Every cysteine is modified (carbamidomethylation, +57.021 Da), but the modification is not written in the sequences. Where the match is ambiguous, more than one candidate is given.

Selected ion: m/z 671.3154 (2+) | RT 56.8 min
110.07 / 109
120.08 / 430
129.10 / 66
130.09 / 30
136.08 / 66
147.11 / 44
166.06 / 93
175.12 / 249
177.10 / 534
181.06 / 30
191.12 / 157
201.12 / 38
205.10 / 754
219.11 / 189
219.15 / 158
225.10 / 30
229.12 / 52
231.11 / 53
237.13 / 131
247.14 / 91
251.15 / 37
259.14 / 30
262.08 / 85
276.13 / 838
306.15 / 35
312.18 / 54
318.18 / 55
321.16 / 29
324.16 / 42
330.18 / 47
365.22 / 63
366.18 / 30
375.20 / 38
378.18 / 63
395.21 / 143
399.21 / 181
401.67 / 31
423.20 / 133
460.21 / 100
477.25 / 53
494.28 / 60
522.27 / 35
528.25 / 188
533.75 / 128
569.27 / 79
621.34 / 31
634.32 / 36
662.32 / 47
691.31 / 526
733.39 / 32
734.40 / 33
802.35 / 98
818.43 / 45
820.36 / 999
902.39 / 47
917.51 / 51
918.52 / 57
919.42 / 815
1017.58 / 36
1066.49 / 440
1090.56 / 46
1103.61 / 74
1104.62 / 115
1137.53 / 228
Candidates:
#1 GFAFVEYESHR | 99%
Calculated monoisotopic mass: 1340.6149 Da; Precursor error: +1.0 ppm; Share of listed intensity explained: 84%; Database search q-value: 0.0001
Annotation:
immonium H 110.07
immonium F 120.08
immonium Y 136.08
y1 175.12
a2 177.10
int(FA-CO) 191.12
int(VE-CO) 201.12
b2 205.10
int(FA) 219.11
int(FV-CO) 219.15
int(SH) 225.10
int(VE) 229.12
int(FV) 247.14
b3 276.13
y2 312.18
int(AFV) 318.18
int(FAF) 366.18
a4 395.21
y3 399.21
y6-H2O²⁺ 401.67
b4 423.20
y7²⁺ 460.21
a5 494.28
b5 522.27
y4 528.25
y8²⁺ 533.75
y9²⁺ 569.27
y5 691.31
y6-H2O 802.35
y6 820.36
y7-NH3 902.39
y7 919.42
y8 1066.49
y9 1137.53

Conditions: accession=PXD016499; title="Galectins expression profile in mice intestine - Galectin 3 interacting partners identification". The sample was sourced from Mus musculus. Sample conditions: strain: C57BL/6; material: jejunum enterocytes. The enzyme used for digestion was trypsin. Fragmented by HCD.